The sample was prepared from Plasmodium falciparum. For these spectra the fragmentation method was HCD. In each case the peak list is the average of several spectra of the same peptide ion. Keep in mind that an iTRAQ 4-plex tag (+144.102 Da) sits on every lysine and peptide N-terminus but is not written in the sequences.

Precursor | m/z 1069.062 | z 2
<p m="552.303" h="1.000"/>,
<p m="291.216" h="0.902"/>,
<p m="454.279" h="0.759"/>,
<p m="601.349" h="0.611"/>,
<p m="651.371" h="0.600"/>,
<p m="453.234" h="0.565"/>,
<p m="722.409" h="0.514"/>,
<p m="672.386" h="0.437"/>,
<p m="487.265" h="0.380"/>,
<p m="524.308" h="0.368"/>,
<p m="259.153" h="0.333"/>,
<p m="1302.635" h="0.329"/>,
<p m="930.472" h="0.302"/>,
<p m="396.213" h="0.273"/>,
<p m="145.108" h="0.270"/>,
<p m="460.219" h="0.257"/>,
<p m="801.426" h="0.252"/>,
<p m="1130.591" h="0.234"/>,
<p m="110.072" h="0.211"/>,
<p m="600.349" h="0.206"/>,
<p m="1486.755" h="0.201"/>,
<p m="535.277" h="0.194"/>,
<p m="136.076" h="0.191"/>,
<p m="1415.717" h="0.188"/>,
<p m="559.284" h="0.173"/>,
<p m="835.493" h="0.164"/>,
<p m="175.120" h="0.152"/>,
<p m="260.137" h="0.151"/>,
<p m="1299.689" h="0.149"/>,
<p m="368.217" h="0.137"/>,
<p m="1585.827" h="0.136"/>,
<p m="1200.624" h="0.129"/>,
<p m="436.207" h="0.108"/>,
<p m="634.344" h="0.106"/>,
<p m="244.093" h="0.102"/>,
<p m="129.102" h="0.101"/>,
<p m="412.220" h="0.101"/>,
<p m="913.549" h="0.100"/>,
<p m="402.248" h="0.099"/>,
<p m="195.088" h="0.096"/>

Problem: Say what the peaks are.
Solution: 110.072 H immonium, 136.076 Y immonium, 145.108 tag ion, 195.088 int(HG), 259.153 b1, 291.216 y1, 368.217 a2, 396.213 b2, 436.207 b3-17, 453.234 b3, 454.279 y2, 524.308 a4, 535.277 b4-17, 552.303 b4, 601.349 y3, 634.344 b5-17, 651.371 b5, 672.386 y4, 722.409 b6, 801.426 y5, 835.493 b7, 930.472 y6, 1130.591 y8, 1302.635 y10, 1415.717 y11, 1486.755 y12, 1585.827 y13

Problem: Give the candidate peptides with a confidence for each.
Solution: NHGVVALGDTVEEAFYK
P(correct): 99%
Also possible: none

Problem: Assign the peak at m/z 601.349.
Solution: The ion at m/z 601.349 is y3, corresponding to the last 3 residues (FYK), charge 1+.